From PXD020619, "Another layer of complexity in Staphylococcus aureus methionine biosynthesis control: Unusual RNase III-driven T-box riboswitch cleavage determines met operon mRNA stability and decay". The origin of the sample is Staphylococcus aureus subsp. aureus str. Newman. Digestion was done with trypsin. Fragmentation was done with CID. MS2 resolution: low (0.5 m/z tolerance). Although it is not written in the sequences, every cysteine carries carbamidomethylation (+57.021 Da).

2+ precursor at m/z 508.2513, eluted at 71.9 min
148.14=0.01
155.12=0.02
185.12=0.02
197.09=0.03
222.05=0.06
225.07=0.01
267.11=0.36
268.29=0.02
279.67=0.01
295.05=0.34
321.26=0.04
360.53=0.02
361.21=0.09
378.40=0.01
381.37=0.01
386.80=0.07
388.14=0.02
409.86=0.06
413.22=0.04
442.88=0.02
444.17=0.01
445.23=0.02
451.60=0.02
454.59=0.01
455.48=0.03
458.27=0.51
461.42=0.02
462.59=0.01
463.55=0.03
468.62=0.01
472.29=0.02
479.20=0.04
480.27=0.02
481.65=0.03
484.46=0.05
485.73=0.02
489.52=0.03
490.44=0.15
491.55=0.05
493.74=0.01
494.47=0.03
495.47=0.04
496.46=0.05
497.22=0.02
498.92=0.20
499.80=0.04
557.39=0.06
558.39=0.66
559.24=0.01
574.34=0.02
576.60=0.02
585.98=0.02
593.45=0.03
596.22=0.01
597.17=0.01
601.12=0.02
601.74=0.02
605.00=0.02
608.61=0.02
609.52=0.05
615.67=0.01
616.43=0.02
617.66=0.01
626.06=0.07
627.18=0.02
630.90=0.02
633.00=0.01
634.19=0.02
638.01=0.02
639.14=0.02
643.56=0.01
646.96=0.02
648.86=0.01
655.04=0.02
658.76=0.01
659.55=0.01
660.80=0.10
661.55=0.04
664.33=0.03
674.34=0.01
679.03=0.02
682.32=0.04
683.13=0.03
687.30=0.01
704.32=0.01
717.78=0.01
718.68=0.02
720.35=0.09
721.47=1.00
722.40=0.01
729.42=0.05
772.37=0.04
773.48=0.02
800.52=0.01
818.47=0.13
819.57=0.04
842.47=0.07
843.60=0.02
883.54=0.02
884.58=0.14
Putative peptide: MYYPYLR[+10.0083] - confident, 99%
Modifications: a heavy SILAC label on R7
Molecular formula: C43[13C]6H68N6[15N]4O11S
Theoretical neutral mass: 1014.4872 Da
Precursor mass error: +0.8 ppm
Explained intensity: 53%
Backbone bonds with an ion: 5 of 6
Protein's organism: Staphylococcus aureus
Order taken from the database: Y5-L6
Peaks accounted for: 721.47 is y5; 558.39 is y4; 458.27 is b3; 267.11 is a2; 295.05 is b2; 884.58 is y6; 361.21 is y5++; 185.12 is y1; 442.88 is y6++; 461.42 is y3; 722.40 is y5 M+1; 559.24 is y4 M+1